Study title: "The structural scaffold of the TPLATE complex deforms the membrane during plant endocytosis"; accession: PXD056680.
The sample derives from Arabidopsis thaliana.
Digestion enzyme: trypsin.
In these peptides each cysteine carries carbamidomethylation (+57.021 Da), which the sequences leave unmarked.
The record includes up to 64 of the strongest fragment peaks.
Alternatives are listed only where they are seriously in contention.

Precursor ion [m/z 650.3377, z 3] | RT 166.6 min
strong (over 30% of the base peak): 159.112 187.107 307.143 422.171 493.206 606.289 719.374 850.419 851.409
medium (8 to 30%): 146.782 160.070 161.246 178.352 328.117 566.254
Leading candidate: SVLELIDETVMLIADCK
How sure: good, 90%
Precursor error: +0.8 ppm
Explained intensity: 76%
Cleavages seen: 7 of 16
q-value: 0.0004
Precursor neutral mass: 1947.991 Da
Peak annotations: 159.112 is a(2), 187.107 is b(2), 307.143 is y(2), 422.171 is y(3), 493.206 is y(4), 606.289 is y(5), 719.374 is y(6), 850.419 is y(7)